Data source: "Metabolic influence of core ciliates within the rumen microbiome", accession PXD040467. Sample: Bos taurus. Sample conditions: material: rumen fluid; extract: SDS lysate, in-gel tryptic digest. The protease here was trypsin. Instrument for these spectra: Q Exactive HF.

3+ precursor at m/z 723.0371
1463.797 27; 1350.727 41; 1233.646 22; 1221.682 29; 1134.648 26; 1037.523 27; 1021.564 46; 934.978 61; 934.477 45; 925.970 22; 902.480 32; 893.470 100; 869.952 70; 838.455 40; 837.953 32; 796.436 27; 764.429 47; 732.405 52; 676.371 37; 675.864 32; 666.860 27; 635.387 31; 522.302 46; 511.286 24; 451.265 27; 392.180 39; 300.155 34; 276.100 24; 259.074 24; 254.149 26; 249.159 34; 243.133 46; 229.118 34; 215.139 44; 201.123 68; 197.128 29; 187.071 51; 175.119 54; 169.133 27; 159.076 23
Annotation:
m/z 175.119: y1 +R
m/z 451.265: y3 +YL
m/z 522.302: y4 +A
m/z 635.387: y5 +L
m/z 764.429: y6 +E
m/z 893.470: y7 +E
m/z 1021.564: y8 +K
m/z 511.286: y8^2
m/z 1134.648: y9 +L
m/z 1221.682: y10 +S
m/z 1350.727: y11 +E
m/z 675.864: y11^2
m/z 1463.797: y12 +I
m/z 732.405: y12^2
m/z 796.436: y13^2 +Q
m/z 869.952: y14^2 +M(+15.99)
m/z 934.477: y15^2 +E
m/z 187.071: b2 +AD
m/z 300.155: b3 +L
m/z 666.860: y11-H2O^2
m/z 837.953: y14-CH4SO^2
m/z 902.480: y15-CH4SO^2
m/z 925.970: y15-NH3^2
m/z 159.076: a2
m/z 201.123: internal SL
m/z 215.139: internal LE-CO
m/z 229.118: internal DL
m/z 243.133: internal LE
m/z 276.100: internal M(+15.99)Q
m/z 676.371: y11^2 iso1
m/z 838.455: y14-CH4SO^2 iso1
m/z 934.978: y15^2 iso1
Candidate peptides: {"ADLEM(+15.99)QIESLKEELAYLR": "firm"}
Theoretical neutral mass: 2166.0878 Da; Precursor mass error: +0.8 ppm; Matched intensity: 85%; Cleavages seen: 15 of 17; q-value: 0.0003; Organism: Bos taurus; Measured neutral mass: 2166.089 Da; Residues the ladder does not order: A1-D2, Y16-L17